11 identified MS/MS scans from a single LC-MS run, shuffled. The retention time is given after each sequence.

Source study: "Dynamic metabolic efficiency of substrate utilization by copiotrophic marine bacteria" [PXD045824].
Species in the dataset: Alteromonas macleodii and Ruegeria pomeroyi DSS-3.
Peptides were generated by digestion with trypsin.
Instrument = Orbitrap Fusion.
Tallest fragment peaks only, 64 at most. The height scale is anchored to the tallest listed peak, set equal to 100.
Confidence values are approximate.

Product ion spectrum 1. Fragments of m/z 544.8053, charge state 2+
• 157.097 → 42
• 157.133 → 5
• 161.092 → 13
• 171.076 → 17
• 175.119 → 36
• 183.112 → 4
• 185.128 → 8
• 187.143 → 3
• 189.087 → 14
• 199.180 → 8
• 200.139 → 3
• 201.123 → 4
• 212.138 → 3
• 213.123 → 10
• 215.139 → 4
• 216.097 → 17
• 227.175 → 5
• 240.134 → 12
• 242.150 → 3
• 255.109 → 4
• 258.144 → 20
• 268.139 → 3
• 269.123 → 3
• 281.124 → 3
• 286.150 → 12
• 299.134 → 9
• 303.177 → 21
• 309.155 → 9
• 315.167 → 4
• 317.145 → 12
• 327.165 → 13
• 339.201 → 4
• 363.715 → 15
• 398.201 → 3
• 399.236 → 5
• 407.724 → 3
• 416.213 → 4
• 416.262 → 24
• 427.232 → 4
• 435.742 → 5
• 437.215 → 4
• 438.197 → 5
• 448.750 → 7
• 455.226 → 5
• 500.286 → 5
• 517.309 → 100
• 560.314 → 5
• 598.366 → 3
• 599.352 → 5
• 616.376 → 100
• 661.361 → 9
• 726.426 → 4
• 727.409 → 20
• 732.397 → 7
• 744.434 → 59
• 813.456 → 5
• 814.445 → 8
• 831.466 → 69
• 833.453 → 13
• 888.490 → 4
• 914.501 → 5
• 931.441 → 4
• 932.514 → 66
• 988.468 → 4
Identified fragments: b2 (157.10); internal-TS-CO (161.09); internal-TS-H2O (171.08); y1 (175.12); internal-VT-H2O (183.11); internal-TL-CO (187.14); internal-TS (189.09); internal-VT (201.12); internal-TL (215.14); internal-SQ (216.10); b3-H2O (240.13); internal-LQ (242.15); b3 (258.14); y2-NH3 (286.15); internal-TSQ-H2O (299.13); y2 (303.18); internal-SQV (315.17); internal-TSQ (317.15); b4-H2O (327.17); y6-H2O²⁺ (363.72); y3-NH3 (399.24); y7-NH3²⁺ (407.72); internal-VTSQ (416.21); y3 (416.26); b5-H2O (455.23); y4-NH3 (500.29); y4 (517.31); y5-H2O (598.37); y5-NH3 (599.35); y5 (616.38); y6-H2O (726.43); y6-NH3 (727.41); y6 (744.43); y7-H2O (813.46); y7-NH3 (814.45); y7 (831.47); y8 (932.51)
Interpretation: GVTSQVTLQR (confident, 99%)
Retention time: 54.8 min

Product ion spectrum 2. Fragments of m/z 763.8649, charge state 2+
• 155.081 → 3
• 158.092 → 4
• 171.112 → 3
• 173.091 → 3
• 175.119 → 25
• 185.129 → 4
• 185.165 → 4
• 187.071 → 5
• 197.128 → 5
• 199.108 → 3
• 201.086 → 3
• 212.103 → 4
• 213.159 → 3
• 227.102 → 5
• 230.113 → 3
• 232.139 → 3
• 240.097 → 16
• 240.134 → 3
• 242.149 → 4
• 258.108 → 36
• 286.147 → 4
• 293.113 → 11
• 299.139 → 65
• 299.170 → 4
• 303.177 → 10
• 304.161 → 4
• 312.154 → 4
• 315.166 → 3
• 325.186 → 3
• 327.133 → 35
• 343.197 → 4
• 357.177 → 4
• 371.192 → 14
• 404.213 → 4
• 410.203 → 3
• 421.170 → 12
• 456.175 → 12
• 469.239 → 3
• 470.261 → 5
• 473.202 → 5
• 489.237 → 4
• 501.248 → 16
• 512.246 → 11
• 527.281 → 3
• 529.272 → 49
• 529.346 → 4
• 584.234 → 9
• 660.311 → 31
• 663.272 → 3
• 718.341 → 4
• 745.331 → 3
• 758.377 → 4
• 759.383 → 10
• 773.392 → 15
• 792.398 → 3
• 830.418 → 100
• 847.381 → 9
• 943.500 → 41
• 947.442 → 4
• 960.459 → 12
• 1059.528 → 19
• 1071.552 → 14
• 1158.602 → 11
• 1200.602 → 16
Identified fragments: y1-NH3 (158.09); internal-IG (171.11); internal-EA-CO (173.09); y1 (175.12); internal-PE-CO (199.11); internal-EA (201.09); internal-PE (227.10); internal-EQ-CO (230.11); y2 (232.14); internal-EQ-H2O (240.10); internal-QI (242.15); internal-EQ (258.11); y3-NH3 (286.15); internal-YE (293.11); a2 (299.14); internal-QIG (299.17); y3 (303.18); b2 (327.13); internal-EQI (371.19); internal-YEQ (421.17); b3 (456.18); y5-NH3 (512.25); y10-H2O²⁺ (527.28); y5 (529.27); b4 (584.23); y6 (660.31); y7 (773.39); y8 (830.42); y9 (943.50); y10 (1071.55); y11 (1200.60)
Interpretation: YYEQIGLMPEAGR (confident, 99%)
Retention time: 88.5 min

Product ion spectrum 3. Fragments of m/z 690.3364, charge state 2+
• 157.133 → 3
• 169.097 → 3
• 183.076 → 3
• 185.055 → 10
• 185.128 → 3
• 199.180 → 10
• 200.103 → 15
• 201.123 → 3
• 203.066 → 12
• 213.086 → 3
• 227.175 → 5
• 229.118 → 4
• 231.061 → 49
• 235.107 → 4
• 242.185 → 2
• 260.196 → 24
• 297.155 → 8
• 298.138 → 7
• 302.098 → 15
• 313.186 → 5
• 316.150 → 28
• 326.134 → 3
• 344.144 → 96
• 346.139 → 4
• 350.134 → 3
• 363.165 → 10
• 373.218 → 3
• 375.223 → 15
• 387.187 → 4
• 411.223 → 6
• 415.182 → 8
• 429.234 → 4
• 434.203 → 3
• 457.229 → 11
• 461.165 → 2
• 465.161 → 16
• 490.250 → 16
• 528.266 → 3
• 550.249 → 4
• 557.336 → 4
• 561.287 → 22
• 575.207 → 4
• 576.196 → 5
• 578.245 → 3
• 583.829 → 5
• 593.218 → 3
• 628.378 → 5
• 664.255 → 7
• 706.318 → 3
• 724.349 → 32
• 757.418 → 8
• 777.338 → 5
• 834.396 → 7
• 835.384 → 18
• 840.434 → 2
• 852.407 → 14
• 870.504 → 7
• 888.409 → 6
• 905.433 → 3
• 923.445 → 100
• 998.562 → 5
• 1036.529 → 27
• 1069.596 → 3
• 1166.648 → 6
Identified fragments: internal-IA-CO (157.13); internal-IA (185.13); internal-LI-CO (199.18); internal-AQ (200.10); internal-DL-CO (201.12); a2 (203.07); internal-LI (227.18); internal-DL (229.12); b2 (231.06); internal-YA (235.11); y2-H2O (242.19); y2 (260.20); internal-ADD (302.10); internal-IAQ (313.19); a3 (316.15); b3-H2O (326.13); b3 (344.14); internal-YAD (350.13); internal-AQY (363.17); y3 (375.22); internal-ADDL (415.18); a4 (429.23); internal-AQYA (434.20); b4 (457.23); internal-YADD (465.16); y4 (490.25); b5 (528.27); y5 (561.29); y6 (724.35); y7-H2O (834.40); y7-NH3 (835.38); y7 (852.41); y8-H2O (905.43); y8 (923.45); y9 (1036.53)
Interpretation: DDLIAQYADDLK (confident, 99%)
Probable second peptide in the scan: LTPAQLEAAITPR (2+), giving y3 (373.22); y5 (557.34); y6 (628.38); y7 (757.42); y8 (870.50); y9 (998.56); y10 (1069.60); y11 (1166.65)
Retention time: 106.8 min

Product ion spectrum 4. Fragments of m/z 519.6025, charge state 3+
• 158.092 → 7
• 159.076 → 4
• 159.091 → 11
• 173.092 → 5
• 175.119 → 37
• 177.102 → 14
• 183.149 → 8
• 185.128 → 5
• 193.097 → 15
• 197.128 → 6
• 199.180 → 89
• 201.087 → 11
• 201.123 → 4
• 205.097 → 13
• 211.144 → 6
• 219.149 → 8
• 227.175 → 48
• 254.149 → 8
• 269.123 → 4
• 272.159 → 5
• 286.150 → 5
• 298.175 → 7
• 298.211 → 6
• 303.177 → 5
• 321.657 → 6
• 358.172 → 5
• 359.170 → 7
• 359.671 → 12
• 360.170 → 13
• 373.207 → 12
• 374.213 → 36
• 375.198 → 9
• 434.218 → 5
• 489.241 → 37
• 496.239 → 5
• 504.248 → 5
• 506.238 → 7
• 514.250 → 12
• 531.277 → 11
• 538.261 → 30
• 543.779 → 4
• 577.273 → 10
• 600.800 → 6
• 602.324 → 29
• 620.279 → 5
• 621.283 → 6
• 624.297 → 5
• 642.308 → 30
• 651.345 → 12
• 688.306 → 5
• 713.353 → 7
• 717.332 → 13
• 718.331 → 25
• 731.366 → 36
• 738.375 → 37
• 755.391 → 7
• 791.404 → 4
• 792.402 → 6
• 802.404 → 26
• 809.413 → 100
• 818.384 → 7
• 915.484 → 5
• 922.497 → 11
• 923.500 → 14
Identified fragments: y1-NH3 (158.09); internal-AE-CO (173.09); y1 (175.12); a2 (183.15); internal-LA (185.13); internal-AE (201.09); internal-LS (201.12); b2 (211.14); y2-NH3 (286.15); b3 (298.18); y2 (303.18); y3 (374.21); y4 (489.24); b5-H2O (496.24); b5 (514.25); y5 (602.32); b6-H2O (624.30); b6 (642.31); y6-H2O (713.35); y6 (731.37); b7 (755.39); y7 (802.40); y8 (915.48)
Interpretation: PLSSEQLAEIDAQR (confident, 99%)
Probable second peptide in the scan: LLASIYAER (2+), giving b2 (227.18); b3 (298.21); y3 (375.20); y4 (538.26); y5 (651.35); y6 (738.38); y7 (809.41); y8 (922.50)
Retention time: 75.7 min

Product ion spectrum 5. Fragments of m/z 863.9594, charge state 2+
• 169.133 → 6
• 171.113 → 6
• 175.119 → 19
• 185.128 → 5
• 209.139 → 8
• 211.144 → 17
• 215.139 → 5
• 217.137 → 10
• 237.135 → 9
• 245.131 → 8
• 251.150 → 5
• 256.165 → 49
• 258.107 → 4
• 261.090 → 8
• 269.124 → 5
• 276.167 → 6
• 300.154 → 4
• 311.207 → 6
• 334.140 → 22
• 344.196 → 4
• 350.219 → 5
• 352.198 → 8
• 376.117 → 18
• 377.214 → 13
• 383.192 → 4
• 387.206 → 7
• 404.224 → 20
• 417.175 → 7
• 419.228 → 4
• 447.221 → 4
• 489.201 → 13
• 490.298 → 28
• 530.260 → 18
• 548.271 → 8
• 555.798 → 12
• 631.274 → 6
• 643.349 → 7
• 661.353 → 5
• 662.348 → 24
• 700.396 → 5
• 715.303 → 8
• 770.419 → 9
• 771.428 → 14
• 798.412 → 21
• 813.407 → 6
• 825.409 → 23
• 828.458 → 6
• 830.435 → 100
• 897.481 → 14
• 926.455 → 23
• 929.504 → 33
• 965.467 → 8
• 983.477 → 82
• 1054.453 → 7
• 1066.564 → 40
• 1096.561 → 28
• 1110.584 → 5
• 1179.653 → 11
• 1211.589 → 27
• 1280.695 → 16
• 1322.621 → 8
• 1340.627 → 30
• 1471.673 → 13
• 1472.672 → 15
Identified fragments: y1 (175.12); y2 (276.17); b3 (334.14); internal-LHV (350.22); internal-TLH (352.20); y3 (404.22); a4 (419.23); b4 (447.22); b5-H2O (530.26); b5 (548.27); b6-H2O (643.35); b6 (661.35); b12²⁺ (662.35); a7 (770.42); b7 (798.41); y7-NH3 (813.41); y7 (830.44); b8 (897.48); y8 (929.50); y9 (1066.56); y10 (1179.65); y11 (1280.70)
Interpretation: ADFITLHVPLTDQTR (confident, 99%)
Probable second peptide in the scan: AALMEDLGTYGDITTR (2+), giving b3 (256.17); y3 (377.21); b4 (387.21); y4 (490.30); b6 (631.27); y7 (825.41); y8 (926.46); y9 (983.48); y10 (1096.56); y11 (1211.59); y12 (1340.63); y13 (1471.67)
Retention time: 102.2 min

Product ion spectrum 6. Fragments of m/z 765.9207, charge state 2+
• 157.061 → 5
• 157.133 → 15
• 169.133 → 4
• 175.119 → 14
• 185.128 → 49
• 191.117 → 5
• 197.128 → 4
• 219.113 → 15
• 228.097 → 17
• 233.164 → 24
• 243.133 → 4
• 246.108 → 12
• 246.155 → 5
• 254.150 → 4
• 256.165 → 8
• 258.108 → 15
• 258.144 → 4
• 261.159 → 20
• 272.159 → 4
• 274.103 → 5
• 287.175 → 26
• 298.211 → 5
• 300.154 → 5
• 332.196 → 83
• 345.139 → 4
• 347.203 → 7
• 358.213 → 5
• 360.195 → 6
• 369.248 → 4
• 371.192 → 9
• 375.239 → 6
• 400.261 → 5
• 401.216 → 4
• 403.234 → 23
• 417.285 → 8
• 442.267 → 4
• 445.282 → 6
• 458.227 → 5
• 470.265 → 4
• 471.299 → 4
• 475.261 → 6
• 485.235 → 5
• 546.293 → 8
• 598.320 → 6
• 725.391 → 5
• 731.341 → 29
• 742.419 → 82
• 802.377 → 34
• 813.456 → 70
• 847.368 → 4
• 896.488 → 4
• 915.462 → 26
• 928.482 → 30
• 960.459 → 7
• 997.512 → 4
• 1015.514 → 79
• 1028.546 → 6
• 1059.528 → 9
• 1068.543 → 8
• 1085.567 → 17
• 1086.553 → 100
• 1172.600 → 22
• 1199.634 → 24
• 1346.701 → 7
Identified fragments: a2 (157.13); internal-PV-CO (169.13); y1 (175.12); b2 (185.13); internal-AF-CO (191.12); internal-PV (197.13); internal-AF (219.11); internal-FL-CO (233.16); y2 (246.16); internal-LAS-H2O (254.15); internal-FL (261.16); internal-LAS (272.16); internal-ASD (274.10); b3 (332.20); internal-ASDA (345.14); y3 (347.20); internal-AFLA (403.23); a4 (417.29); b4 (445.28); y4 (475.26); y5 (546.29); y7-NH3 (725.39); y7 (742.42); y8 (813.46); y9 (928.48); y10-H2O (997.51); y10 (1015.51); y11-H2O (1068.54); y11 (1086.55); y12 (1199.63); y13 (1346.70)
Interpretation: IAFLASDAPVAQTAR (probable, 90%)
Probable second peptide in the scan: AGELVVIENAEAEGK (2+), giving b3 (258.11); b4 (371.19); y9 (960.46); y10 (1059.53)
Retention time: 87.0 min

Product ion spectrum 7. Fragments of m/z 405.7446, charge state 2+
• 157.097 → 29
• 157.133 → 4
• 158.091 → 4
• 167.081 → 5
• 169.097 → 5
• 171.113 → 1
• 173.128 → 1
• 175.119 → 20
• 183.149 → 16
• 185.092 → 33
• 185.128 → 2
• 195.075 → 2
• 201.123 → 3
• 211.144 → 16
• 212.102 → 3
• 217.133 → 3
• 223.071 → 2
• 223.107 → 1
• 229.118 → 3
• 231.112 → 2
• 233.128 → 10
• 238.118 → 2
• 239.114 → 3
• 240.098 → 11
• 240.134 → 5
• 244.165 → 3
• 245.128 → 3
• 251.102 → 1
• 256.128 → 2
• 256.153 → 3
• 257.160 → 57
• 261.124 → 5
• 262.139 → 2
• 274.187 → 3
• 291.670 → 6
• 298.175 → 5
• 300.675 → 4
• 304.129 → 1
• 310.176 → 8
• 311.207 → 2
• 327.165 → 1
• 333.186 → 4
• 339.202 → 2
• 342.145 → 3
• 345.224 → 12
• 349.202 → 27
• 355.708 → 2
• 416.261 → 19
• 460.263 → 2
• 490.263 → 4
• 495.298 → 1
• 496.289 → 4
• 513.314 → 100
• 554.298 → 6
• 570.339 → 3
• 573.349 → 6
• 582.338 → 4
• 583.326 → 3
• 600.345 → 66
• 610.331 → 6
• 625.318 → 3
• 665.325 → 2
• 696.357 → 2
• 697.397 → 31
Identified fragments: internal-PS-CO (157.10); y1-NH3 (158.09); internal-PS-H2O (167.08); internal-PA (169.10); internal-AV (171.11); y1 (175.12); a2 (183.15); internal-PS (185.09); b2 (211.14); internal-SPA-H2O (238.12); internal-PAA (240.13); internal-SPA (256.13); y5²⁺ (257.16); y2 (274.19); y6-H2O²⁺ (291.67); b3 (298.18); y6²⁺ (300.68); internal-SPAA (327.17); internal-PAAV (339.20); y3 (345.22); y7²⁺ (349.20); y4 (416.26); y5-NH3 (496.29); y5 (513.31); y6-H2O (582.34); y6 (600.35); y7 (697.40)
Interpretation: LPSPAAVR (confident, 99%)
Retention time: 53.0 min

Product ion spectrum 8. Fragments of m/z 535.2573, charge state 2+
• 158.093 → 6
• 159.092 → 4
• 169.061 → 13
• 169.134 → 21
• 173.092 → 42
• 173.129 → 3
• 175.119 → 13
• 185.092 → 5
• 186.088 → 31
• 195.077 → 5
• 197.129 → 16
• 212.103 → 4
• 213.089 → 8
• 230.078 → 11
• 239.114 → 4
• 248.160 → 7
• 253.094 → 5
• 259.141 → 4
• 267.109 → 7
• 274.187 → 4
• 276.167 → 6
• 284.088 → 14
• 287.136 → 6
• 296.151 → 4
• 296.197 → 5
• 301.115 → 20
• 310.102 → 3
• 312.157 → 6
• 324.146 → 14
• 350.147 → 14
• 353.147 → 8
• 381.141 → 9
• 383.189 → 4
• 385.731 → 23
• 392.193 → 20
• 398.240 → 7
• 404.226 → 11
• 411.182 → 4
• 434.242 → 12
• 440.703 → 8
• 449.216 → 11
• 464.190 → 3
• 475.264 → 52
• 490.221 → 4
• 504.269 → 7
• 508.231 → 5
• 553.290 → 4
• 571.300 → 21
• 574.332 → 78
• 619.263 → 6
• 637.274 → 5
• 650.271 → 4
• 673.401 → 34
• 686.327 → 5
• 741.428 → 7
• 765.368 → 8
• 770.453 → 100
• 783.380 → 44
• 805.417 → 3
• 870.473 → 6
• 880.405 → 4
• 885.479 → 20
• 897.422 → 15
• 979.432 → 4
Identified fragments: imm(W) (159.09); b2 (173.09); y2 (248.16); a3 (259.14); b3 (287.14); internal-PDH (350.15); y6-H2O²⁺ (383.19); y6²⁺ (392.19); y3 (434.24); y7-NH3²⁺ (440.70); y7²⁺ (449.22); internal-NPDH (464.19); y4-H2O (553.29); y4 (571.30); internal-PDHWT (637.27); y5 (686.33); y6-H2O (765.37); y6 (783.38); y7 (897.42)
Interpretation: TANPDHWTK (confident, 99%)
Probable second peptide in the scan: ANDPVVAQTR (2+), giving y1 (175.12); b2 (186.09); y2 (276.17); b3 (301.12); y3 (404.23); y4 (475.26); y5 (574.33); y6 (673.40); y7 (770.45); y8 (885.48)
Retention time: 38.3 min

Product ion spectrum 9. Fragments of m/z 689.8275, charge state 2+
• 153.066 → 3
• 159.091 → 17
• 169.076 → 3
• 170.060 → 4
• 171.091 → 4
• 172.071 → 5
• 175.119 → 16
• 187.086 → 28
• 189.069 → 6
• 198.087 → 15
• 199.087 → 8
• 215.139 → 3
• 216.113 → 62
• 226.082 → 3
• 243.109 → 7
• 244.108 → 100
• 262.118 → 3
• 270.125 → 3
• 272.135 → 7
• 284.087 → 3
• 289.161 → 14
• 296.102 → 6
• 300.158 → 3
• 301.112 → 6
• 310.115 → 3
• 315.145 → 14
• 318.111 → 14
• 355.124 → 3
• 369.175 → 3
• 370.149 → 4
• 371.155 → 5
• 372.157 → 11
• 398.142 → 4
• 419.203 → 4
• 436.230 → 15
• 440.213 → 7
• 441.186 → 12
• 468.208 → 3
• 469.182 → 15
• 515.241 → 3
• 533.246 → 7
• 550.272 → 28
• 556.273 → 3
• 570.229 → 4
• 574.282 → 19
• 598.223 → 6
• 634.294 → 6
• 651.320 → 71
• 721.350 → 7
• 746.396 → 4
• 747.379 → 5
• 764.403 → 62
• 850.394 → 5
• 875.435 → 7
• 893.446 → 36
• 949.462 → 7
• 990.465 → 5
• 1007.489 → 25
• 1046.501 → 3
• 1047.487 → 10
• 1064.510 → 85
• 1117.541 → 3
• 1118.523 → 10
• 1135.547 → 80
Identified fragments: imm(W) (159.09); internal-GN (172.07); y1 (175.12); internal-LT (215.14); a2 (216.11); internal-AGN (243.11); b2 (244.11); internal-NF (262.12); y2-NH3 (272.14); y2 (289.16); internal-GNE (301.11); b3 (315.15); y3-NH3 (419.20); y3 (436.23); b5-NH3 (469.18); y4-NH3 (533.25); y4 (550.27); b6-NH3 (598.22); y5-NH3 (634.29); y5 (651.32); y6-H2O (746.40); y6-NH3 (747.38); y6 (764.40); y7-H2O (875.44); y7 (893.45); y8-NH3 (990.47); y8 (1007.49); y9-H2O (1046.50); y9-NH3 (1047.49); y9 (1064.51); y10-H2O (1117.54); y10-NH3 (1118.52); y10 (1135.55)
Interpretation: GWAGNELTNFNR (confident, 99%)
Retention time: 88.5 min

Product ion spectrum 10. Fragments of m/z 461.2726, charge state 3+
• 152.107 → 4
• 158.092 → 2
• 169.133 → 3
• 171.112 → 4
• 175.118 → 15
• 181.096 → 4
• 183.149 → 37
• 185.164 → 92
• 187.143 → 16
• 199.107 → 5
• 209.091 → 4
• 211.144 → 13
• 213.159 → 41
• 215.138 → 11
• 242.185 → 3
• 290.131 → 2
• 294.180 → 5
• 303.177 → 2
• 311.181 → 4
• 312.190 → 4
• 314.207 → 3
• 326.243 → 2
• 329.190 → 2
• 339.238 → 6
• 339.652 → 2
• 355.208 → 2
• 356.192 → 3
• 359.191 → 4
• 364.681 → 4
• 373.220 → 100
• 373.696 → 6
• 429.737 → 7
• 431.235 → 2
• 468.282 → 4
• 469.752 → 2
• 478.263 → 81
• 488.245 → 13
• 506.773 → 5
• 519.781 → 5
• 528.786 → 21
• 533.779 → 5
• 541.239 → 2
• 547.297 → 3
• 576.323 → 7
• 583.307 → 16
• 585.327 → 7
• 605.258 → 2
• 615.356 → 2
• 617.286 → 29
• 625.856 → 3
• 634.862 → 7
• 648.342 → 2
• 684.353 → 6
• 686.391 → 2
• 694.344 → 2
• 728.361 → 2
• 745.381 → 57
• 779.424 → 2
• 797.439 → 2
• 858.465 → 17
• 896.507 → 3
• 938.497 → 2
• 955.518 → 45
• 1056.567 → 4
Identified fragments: y1-NH3 (158.09); internal-TP-CO (171.11); y1 (175.12); internal-TP-H2O (181.10); internal-PI-CO (183.15); a2 (185.16); internal-LT-CO (187.14); internal-TP (199.11); internal-PI (211.14); b2 (213.16); internal-LT (215.14); internal-IK (242.19); internal-LTP-H2O (294.18); internal-LTP (312.19); internal-VLT (314.21); b3 (326.24); internal-PIK (339.24); y3-H2O (355.21); y3-NH3 (356.19); y6-NH3²⁺ (364.68); y3 (373.22); y7²⁺ (429.74); internal-PIKE (468.28); y8-NH3²⁺ (469.75); y8²⁺ (478.26); y4 (488.25); y9-H2O²⁺ (519.78); y9²⁺ (528.79); y10-H2O²⁺ (576.32); internal-PIKED (583.31); y10²⁺ (585.33); y5 (617.29); y11-H2O²⁺ (625.86); y11²⁺ (634.86); y6-NH3 (728.36); y6 (745.38); y7 (858.47); y8-NH3 (938.50); y8 (955.52); y9 (1056.57)
Interpretation: IVLTPIKEDPTR (confident, 99%)
Retention time: 68.3 min

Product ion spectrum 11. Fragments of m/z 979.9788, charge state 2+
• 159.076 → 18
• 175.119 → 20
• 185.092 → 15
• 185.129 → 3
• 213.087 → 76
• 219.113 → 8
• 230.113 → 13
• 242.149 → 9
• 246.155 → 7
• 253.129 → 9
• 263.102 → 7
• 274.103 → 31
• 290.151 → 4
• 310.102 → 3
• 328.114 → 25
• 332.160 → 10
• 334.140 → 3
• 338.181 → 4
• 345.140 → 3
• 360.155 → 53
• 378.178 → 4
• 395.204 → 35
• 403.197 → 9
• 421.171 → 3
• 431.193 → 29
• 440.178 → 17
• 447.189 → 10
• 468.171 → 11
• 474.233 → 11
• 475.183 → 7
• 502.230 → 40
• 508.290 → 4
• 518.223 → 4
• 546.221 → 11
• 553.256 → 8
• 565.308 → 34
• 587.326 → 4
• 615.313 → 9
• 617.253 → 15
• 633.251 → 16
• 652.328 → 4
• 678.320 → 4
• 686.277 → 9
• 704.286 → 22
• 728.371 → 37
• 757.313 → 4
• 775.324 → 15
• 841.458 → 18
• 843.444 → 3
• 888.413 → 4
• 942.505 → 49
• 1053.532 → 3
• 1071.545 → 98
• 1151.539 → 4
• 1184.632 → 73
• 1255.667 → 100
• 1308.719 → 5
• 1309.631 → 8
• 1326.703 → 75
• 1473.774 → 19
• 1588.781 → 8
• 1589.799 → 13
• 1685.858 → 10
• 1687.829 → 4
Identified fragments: b2 (159.08); y1 (175.12); internal-DP-CO (185.09); internal-AI (185.13); internal-DP (213.09); internal-FA (219.11); internal-DF (263.10); b3 (274.10); internal-FAA (290.15); internal-DPD (328.11); internal-DFA (334.14); y2 (338.18); internal-PDF (360.16); y3-NH3 (378.18); y3 (395.20); internal-PDFA (431.19); b5-H2O (468.17); internal-DPDF (475.18); internal-PDFAA (502.23); y4 (508.29); y5 (565.31); internal-PDFAAI (615.31); b6 (633.25); b7-H2O (686.28); b7 (704.29); y6 (728.37); b8-H2O (757.31); b8 (775.32); y7 (841.46); b9 (888.41); y8 (942.51); y9-H2O (1053.53); y9 (1071.55); y10 (1184.63); y11 (1255.67); y12 (1326.70); y13 (1473.77); y15 (1685.86)
Interpretation: SADPDFAAIETLYGIGYR (confident, 99%)
Retention time: 127.2 min